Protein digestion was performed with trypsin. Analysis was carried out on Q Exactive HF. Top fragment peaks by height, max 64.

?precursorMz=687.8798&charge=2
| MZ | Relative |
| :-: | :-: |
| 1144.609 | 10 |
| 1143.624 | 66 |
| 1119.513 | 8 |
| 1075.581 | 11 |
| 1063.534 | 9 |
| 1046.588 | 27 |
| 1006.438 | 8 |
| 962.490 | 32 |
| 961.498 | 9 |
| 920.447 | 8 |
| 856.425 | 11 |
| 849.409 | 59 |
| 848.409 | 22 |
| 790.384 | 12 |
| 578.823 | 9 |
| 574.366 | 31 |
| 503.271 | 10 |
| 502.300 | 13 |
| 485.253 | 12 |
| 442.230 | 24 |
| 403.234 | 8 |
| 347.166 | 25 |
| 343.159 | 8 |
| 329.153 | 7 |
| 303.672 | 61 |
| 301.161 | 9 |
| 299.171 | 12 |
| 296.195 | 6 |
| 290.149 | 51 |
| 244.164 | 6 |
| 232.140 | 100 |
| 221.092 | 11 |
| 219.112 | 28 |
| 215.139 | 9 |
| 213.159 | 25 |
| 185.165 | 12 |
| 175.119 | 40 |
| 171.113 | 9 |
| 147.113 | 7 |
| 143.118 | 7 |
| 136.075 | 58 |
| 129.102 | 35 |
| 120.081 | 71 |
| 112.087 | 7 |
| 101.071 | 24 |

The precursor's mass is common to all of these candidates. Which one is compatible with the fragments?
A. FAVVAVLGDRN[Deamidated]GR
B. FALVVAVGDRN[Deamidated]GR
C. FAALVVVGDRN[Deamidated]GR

FAALVVVGDRN[Deamidated]GR, choice C.

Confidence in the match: 0.99
Ion assignments:
mz,ion
112.087,Imm-R-NH3
120.081,Imm-F
175.119,y1
185.165,internal LV-CO
213.159,internal LV
219.112,b2
232.140,y2
290.149,b3
329.153,y6-H2O++
347.166,y3
403.234,b4
485.253,y4-H2O
502.300,b5
503.271,y4
578.823,y11++
856.425,y8-NH3
1143.624,b11